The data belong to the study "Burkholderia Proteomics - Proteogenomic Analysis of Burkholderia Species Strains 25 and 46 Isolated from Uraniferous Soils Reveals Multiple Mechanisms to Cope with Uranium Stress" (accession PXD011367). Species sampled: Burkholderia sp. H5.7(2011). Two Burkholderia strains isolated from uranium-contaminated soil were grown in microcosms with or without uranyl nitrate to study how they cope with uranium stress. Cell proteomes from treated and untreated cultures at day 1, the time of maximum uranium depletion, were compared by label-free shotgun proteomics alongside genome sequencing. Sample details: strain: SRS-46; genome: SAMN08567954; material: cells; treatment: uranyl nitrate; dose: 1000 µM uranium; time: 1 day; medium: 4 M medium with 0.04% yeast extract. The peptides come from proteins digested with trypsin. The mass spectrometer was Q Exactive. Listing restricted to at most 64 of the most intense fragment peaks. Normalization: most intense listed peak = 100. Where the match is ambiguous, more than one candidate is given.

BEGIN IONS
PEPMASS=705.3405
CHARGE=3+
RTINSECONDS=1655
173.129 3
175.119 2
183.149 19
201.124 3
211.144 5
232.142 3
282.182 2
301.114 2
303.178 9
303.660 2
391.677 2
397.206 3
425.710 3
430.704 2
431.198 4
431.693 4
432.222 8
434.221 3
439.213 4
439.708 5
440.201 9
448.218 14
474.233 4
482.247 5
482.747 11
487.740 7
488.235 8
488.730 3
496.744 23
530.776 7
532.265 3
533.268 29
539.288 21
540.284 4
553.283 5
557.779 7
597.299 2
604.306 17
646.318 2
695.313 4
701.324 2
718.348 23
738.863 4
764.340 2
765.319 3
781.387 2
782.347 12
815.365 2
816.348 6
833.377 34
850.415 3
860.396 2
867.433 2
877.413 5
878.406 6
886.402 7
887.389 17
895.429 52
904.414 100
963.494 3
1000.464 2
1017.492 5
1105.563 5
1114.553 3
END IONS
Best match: LSAQGM[Carbamidomethyl]GPSNPIADNATEAGR
Confidence: 0.40
Runners-up: [Carbamidomethyl]-LSAQGMGPSNPIADNATEAGR, 0.30
These differ only in where the modification sits.
Peak assignments for the leading candidate: y1 at 175.119; y2 at 232.142; y3 at 303.178; y4 at 432.222; y5 at 533.268; y6 at 604.306; y7 at 718.348; y8 at 833.377; y9 at 904.414; y10 at 1017.492; y11 at 1114.553; y11^2 at 557.779; b2 at 201.124; b9 at 886.402; y7-NH3 at 701.324; y8-H2O at 815.365; y8-NH3 at 816.348; y9-NH3 at 887.389; b8-NH3 at 782.347; a2 at 173.129; internal PI-CO at 183.149; internal PI at 211.144; internal PIA at 282.182; internal ADN at 301.114; internal PIAD at 397.206